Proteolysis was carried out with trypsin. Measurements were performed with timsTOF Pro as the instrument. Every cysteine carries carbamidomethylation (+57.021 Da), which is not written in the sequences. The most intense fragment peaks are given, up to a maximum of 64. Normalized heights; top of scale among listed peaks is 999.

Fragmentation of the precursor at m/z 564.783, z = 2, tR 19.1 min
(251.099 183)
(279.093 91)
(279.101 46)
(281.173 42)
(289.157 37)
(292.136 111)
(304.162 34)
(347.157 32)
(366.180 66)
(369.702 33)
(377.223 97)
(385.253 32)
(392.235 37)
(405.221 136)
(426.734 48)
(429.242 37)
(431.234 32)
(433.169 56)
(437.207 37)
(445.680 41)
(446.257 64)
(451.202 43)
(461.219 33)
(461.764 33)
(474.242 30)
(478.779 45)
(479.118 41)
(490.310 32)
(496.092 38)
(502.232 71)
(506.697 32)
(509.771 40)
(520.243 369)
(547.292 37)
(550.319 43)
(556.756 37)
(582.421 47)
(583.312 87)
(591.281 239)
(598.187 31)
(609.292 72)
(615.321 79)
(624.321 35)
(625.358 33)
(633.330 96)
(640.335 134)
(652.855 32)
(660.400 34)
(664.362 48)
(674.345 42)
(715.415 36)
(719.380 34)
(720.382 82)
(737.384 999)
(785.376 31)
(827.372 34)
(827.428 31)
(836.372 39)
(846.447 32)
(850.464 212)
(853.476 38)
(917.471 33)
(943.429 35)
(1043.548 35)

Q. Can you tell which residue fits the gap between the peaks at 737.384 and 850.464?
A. Peak-to-peak difference 113.080; matches leucine or isoleucine (L/I), residue mass 113.084.

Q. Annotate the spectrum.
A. 446.257 = y4 | 583.312 = y5 | 640.335 = y6 | 737.384 = y7 | 850.464 = y8 | 279.093 = b2 | 719.380 = y7-H2O | 251.099 = a2 | 292.136 = internal-PGH | 405.221 = internal-LPGH | 437.207 = internal-HLDA | 520.243 = internal-PGHLD | 591.281 = internal-PGHLDA

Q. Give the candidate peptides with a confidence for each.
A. DYLPGHLDAK (prob. 99%)